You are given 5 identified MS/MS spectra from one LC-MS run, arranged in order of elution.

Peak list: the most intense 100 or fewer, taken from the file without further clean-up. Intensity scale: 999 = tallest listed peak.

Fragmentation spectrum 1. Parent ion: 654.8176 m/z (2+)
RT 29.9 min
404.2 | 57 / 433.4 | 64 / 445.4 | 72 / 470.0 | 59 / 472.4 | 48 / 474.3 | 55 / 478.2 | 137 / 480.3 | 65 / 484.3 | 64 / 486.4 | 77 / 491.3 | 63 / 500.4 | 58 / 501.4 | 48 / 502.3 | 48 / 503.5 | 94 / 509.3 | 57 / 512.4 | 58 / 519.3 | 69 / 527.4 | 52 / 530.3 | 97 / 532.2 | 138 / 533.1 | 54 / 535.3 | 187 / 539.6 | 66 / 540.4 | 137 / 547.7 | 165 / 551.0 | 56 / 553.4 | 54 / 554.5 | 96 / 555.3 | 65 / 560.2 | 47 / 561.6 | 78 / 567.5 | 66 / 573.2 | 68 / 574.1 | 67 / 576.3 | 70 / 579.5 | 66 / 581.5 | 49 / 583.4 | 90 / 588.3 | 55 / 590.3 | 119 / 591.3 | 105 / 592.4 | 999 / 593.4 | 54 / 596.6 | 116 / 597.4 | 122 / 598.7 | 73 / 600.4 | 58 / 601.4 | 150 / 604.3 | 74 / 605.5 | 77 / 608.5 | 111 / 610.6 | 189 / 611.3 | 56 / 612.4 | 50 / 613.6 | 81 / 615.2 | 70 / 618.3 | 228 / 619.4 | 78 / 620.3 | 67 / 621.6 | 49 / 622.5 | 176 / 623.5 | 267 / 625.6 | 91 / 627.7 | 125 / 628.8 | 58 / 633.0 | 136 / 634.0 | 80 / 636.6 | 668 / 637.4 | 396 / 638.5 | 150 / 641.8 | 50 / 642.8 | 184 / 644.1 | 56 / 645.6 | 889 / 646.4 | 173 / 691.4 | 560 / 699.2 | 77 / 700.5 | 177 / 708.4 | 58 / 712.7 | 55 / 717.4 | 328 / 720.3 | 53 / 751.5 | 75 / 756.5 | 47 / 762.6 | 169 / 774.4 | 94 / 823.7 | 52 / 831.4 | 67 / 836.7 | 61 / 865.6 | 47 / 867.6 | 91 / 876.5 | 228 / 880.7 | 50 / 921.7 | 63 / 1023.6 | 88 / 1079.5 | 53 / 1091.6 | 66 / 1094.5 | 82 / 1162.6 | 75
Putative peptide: VDAM[+15.9949]NAVGGPYAK (prob. 0.99)
Elemental formula: C56H89N15O19S; Monoisotopic mass: 1307.6180 Da; Bonds covered: 10 of 12
Fragment matches: 478.2 [y4], 519.3 [a5], 530.3 [b5-17], 535.3 [y5], 590.3 [a6], 592.4 [y6], 593.4 [y6 13C], 618.3 [b6], 619.4 [b6 13C], 645.6 [precursor-18^2], 691.4 [y7], 700.5 [b7-17], 717.4 [b7], 762.6 [y8], 774.4 [b8], 831.4 [b9], 876.5 [y9], 1023.6 [y10], 1091.6 [b11], 1094.5 [y11], 1162.6 [b12]

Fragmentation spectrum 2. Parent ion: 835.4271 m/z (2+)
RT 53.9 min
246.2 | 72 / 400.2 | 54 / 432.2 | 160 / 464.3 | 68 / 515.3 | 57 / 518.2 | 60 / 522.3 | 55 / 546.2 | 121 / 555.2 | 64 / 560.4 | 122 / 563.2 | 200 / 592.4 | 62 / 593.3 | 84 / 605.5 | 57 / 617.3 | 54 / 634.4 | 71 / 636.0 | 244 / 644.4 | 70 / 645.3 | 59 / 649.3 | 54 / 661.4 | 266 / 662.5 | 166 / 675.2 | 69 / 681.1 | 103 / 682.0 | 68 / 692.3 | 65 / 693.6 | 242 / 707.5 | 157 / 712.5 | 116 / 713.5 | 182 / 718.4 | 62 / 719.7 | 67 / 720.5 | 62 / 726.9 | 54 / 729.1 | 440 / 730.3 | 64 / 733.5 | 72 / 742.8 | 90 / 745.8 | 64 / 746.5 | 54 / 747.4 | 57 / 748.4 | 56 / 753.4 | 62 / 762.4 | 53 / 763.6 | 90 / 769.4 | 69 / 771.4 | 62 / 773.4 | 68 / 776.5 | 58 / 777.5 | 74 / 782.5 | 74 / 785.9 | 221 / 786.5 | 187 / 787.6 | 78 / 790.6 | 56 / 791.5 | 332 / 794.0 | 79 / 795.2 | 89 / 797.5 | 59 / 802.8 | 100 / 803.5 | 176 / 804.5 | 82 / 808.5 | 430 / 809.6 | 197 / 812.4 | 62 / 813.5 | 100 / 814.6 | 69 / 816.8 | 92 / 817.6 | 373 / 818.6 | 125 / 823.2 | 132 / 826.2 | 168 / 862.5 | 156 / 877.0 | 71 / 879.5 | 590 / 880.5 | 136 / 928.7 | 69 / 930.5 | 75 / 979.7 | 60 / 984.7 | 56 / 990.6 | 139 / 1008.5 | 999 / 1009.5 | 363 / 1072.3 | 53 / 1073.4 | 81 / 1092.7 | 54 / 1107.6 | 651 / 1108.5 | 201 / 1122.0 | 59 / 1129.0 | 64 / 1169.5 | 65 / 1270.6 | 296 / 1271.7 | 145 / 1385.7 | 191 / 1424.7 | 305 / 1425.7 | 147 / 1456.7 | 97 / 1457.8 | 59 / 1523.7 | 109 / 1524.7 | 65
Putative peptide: VNADYVEAFTKGEVK (prob. 0.99)
Elemental formula: C75H116N18O25; Monoisotopic mass: 1668.8359 Da; Bonds covered: 13 of 14
Fragment matches: 246.2 [y2], 400.2 [b4], 432.2 [y4], 546.2 [b5-17], 560.4 [y5], 563.2 [b5], 634.4 [a6], 636.0 [y11^2], 661.4 [y6], 693.6 [y12^2], 729.1 [y13^2], 773.4 [b7-18], 785.9 [y14^2], 791.5 [b7], 808.5 [y7], 809.6 [y7 13C], 862.5 [y8-17 or b8], 879.5 [y8], 880.5 [y8 13C], 990.6 [y9-18], 1008.5 [y9], 1107.6 [y10], 1108.5 [y10 13C], 1270.6 [y11], 1271.7 [y11 13C], 1385.7 [y12], 1424.7 [b13], 1425.7 [b13 13C], 1456.7 [y13], 1457.8 [y13 13C], 1523.7 [b14], 1524.7 [b14 13C]

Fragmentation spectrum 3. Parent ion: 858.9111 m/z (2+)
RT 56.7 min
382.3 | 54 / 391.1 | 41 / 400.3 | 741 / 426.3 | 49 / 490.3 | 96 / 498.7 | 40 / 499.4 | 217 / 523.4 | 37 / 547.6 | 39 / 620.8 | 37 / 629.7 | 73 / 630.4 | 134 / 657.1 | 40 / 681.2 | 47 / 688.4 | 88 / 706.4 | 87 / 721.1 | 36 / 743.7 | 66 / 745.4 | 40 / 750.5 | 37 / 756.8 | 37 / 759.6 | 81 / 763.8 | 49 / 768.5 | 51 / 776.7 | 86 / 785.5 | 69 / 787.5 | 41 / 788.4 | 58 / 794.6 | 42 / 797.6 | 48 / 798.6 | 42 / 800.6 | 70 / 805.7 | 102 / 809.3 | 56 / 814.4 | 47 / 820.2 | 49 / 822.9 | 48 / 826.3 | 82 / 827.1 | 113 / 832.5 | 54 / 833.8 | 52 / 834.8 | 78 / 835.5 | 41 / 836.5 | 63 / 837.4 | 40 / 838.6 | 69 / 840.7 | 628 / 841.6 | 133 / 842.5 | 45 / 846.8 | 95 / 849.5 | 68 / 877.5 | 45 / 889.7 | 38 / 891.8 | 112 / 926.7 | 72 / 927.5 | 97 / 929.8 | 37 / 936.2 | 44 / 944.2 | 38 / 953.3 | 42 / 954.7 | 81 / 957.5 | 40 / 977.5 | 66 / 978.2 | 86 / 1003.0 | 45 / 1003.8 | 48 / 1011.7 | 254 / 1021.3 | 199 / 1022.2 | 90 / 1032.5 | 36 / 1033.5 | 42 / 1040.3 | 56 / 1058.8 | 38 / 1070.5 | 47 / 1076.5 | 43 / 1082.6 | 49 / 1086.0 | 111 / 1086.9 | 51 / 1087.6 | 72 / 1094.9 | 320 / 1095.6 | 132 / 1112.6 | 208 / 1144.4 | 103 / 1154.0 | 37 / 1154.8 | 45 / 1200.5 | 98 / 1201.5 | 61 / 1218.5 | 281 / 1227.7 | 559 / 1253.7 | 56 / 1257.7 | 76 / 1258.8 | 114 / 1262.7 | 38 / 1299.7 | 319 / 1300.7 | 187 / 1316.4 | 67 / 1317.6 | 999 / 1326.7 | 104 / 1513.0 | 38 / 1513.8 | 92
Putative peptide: GM[+15.9949]DAVDTGNPLMVPVGK (prob. 0.90)
Elemental formula: C72H121N19O25S2; Monoisotopic mass: 1715.8222 Da; Bonds covered: 10 of 16
Fragment matches: 391.1 [b4], 400.3 [y4], 490.3 [b5], 499.4 [y5], 630.4 [y6], 688.4 [b7-18], 706.4 [b7], 840.7 [y8], 841.6 [y8 13C], 877.5 [b9], 954.7 [y9], 1011.7 [y10], 1070.5 [b11-17], 1087.6 [b11], 1112.6 [y11], 1200.5 [b12-18], 1218.5 [b12], 1227.7 [y12], 1317.6 [b13], 1326.7 [y13], 1513.8 [b15]

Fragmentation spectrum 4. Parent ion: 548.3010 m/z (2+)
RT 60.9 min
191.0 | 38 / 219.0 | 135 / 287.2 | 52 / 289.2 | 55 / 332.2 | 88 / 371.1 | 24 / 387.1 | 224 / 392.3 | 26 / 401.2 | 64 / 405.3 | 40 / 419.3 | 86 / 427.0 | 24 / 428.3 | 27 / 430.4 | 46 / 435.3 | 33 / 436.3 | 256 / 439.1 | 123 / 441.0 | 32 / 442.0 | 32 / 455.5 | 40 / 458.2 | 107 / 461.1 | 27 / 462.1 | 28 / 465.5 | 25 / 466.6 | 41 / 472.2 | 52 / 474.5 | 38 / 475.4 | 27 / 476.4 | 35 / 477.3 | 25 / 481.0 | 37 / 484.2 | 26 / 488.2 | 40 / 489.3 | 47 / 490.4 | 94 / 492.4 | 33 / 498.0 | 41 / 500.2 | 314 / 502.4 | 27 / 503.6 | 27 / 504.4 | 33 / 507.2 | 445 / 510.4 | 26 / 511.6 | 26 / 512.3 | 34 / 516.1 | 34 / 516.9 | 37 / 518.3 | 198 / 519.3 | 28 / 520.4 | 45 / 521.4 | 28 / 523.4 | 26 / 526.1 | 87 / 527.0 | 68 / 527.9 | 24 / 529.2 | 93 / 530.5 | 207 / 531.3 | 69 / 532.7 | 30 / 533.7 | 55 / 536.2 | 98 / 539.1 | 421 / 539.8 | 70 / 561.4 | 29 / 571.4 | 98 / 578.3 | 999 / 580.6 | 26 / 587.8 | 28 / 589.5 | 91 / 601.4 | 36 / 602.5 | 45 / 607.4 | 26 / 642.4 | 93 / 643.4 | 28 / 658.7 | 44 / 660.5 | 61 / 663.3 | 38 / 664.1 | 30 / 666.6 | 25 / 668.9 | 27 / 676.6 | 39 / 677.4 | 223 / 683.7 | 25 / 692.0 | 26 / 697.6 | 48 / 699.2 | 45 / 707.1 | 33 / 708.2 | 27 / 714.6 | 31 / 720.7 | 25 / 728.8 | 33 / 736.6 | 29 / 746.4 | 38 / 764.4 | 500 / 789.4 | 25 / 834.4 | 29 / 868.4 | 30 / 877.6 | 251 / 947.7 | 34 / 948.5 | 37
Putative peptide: FALSVAAFNR (prob. 0.99)
Elemental formula: C51H78N14O13; Monoisotopic mass: 1094.5873 Da; Bonds covered: 8 of 9
Fragment matches: 219.0 [b2], 289.2 [y2], 332.2 [b3], 401.2 [b4-18], 419.3 [b4], 436.3 [y3], 500.2 [b5-18], 507.2 [y4], 518.3 [b5], 519.3 [b5 13C], 539.1 [precursor-18^2], 571.4 [b6-18], 578.3 [y5], 642.4 [b7-18], 643.4 [b7-18 13C], 677.4 [y6], 746.4 [y7-18], 764.4 [y7], 789.4 [b8-18], 877.6 [y8], 948.5 [y9]

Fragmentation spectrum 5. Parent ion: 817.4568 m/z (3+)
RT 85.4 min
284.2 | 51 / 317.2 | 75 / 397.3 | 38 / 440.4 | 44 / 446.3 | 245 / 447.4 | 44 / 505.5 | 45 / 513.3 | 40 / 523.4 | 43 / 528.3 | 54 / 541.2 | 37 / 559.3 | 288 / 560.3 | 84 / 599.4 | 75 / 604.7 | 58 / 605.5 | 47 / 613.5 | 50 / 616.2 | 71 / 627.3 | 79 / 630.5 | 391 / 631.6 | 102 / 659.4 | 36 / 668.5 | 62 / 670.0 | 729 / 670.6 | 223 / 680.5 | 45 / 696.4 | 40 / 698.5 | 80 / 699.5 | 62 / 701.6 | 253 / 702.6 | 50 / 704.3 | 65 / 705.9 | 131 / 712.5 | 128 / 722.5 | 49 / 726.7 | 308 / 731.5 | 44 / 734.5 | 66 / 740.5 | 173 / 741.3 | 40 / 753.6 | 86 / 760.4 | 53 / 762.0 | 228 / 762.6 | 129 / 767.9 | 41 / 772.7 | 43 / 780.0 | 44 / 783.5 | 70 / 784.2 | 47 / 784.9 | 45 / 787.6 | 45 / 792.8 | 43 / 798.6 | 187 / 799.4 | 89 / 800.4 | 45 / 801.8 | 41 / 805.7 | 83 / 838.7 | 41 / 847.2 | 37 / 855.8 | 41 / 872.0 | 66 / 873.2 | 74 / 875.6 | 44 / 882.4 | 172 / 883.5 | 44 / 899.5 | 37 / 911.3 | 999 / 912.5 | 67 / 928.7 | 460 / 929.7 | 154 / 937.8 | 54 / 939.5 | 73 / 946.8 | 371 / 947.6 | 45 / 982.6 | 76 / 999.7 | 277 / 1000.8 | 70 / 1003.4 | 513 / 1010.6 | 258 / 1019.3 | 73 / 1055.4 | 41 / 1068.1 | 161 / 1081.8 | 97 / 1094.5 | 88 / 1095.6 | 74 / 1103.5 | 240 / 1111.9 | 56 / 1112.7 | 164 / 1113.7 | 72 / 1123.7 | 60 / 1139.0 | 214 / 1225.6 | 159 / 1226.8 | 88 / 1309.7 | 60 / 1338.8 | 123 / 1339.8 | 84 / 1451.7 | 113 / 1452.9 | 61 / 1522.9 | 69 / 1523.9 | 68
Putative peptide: IGIIDDIAAQTNLLALNAAIEAAR (prob. 0.99)
Elemental formula: C107H184N30O35; Monoisotopic mass: 2449.3540 Da; Bonds covered: 17 of 23
Fragment matches: 284.2 [b3], 317.2 [y3], 397.3 [b4], 446.3 [y4], 447.4 [y4 13C], 559.3 [y5], 560.3 [y5 13C], 627.3 [b6], 630.5 [y6], 631.6 [y6 13C], 670.0 [b13^2], 670.6 [y13^2], 701.6 [y7], 702.6 [y7 13C], 722.5 [b7-18], 726.7 [b14^2], 740.5 [b7], 762.0 [b15^2], 784.9 [y15^2], 798.6 [y8-17], 875.6 [b17^2], 882.4 [b9], 883.5 [b9 13C], 911.3 [b18^2], 928.7 [y9], 929.7 [y9 13C], 946.8 [b19^2], 999.7 [y10], 1000.8 [y10 13C], 1003.4 [b20^2], 1010.6 [b10], 1068.1 [b21^2], 1103.5 [b22^2], 1112.7 [y11], 1113.7 [y11 13C], 1139.0 [b23^2], 1225.6 [b12 or y12], 1338.8 [b13], 1451.7 [b14], 1452.9 [b14 13C], 1522.9 [b15], 1523.9 [b15 13C]

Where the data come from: Sample conditions: organism: groundwater microbial community; material: filtered groundwater biomass; setting: high-CO2 cold-water geyser groundwater; extract: SDS protein extract, in-gel tryptic digest. Proteolytic enzyme: trypsin. Recorded with CID fragmentation (instrument: LTQ Orbitrap Elite). Fragment tolerance: 0.5 m/z.